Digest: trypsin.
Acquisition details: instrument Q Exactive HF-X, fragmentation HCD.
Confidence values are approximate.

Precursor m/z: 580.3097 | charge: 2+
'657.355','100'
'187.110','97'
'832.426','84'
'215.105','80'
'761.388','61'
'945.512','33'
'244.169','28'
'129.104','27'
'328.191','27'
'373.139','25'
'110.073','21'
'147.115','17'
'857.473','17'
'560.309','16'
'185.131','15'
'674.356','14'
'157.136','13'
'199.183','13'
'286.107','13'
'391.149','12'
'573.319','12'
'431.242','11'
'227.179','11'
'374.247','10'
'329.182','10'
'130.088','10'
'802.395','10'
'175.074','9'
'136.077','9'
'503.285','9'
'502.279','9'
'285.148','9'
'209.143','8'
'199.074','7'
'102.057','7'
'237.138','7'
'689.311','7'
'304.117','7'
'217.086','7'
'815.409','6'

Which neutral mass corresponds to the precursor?
Using (m/z − 1.00728) × 2, the mass is 1158.605 Da.

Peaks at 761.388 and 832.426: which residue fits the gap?
The gap equals 71.038 and corresponds to alanine (A), which has a residue mass of 71.037.

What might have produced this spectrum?
DVIASNGENLK (prob. 99%)

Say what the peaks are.
102.057 -> imm E; 129.104 -> y1-18; 130.088 -> y1-17; 147.115 -> y1; 157.136 -> int IA-28; 185.131 -> int IA; 187.110 -> a2; 215.105 -> b2; 328.191 -> b3; 374.247 -> y3; 503.285 -> y4; 560.309 -> y5; 674.356 -> y6; 761.388 -> y7; 832.426 -> y8; 945.512 -> y9

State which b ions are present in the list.
b2 and b3.

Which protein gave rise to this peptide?
6-phospho-beta-glucosidase (C122C_0504, A0ABM9V314, Leuconostoc gasicomitatum), residues 468 to 478; the same sequence is also encoded elsewhere (other genes: 1).